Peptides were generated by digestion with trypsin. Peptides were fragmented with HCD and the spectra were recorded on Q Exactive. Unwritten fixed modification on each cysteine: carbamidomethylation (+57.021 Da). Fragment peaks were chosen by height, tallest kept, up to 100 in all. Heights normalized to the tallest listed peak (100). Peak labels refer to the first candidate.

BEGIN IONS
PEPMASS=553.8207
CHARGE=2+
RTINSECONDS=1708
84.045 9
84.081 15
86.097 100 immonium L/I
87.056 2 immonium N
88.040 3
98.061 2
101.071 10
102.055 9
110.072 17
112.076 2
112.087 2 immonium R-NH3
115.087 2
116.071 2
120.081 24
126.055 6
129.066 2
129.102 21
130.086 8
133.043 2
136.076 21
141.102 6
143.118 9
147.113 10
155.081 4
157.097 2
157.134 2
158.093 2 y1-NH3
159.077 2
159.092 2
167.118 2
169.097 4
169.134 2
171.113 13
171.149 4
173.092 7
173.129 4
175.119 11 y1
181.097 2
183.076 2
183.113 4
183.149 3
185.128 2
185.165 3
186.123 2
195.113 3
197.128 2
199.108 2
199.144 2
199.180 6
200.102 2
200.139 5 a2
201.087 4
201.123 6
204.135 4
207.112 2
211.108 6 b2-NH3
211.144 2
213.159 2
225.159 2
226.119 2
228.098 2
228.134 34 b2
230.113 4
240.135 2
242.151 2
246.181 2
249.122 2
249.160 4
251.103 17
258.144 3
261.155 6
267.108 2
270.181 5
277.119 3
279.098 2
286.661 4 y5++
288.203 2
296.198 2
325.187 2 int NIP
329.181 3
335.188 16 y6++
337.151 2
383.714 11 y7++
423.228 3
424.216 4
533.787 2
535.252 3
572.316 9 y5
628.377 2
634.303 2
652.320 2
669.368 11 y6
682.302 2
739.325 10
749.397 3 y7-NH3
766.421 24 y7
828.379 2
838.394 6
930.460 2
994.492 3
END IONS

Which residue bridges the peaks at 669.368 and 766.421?
Peak-to-peak difference 97.053; matches proline (P), residue mass 97.053.

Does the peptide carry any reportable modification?
Nope.

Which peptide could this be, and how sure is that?
- INIPPPSVNR, 0.99

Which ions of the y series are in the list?
y1, y5, y6 and y7.